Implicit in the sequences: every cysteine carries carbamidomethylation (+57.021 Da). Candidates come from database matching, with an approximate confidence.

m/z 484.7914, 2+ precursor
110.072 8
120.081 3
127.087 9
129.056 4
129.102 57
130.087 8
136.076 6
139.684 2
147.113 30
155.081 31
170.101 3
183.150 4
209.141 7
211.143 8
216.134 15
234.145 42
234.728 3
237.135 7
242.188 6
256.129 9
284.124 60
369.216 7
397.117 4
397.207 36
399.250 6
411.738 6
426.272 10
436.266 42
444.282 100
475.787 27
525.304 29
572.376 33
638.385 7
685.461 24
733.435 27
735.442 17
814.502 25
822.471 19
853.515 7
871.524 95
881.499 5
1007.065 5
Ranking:
1. PGELKPLSK (confidence 0.99)
Elemental formula: C44H77N11O13; Calculated monoisotopic mass: 967.5702 Da; Share of listed intensity explained: 89%; Bonds covered: 7 of 8; Protein: Protein sprouty homolog 2 (SPRY2, O43597); Location: 160-168; Organism: Homo sapiens; Stretches of unproven order: P6-L7
Explained peaks: 147.11 = y1, 234.15 = y2, 444.28 = y4, 572.38 = y5, 685.46 = y6, 814.50 = y7, 871.52 = y8, 436.27 = y8 2+, 155.08 = b2, 284.12 = b3, 397.21 = b4, 525.30 = b5, 735.44 = b7, 822.47 = b8, 411.74 = b8 2+, 129.10 = y1-H2O, 130.09 = y1-NH3, 216.13 = y2-H2O, 426.27 = y4-H2O, 853.52 = y8-H2O, 127.09 = a2, 256.13 = a3, 369.22 = a4, 475.79 = p-H2O 2+, 183.15 = int. PL-CO, 211.14 = int. PL, 242.19 = int. LK

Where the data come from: Biological source: Homo sapiens. Enzyme used for proteolysis: trypsin. Fragment ions were generated by HCD.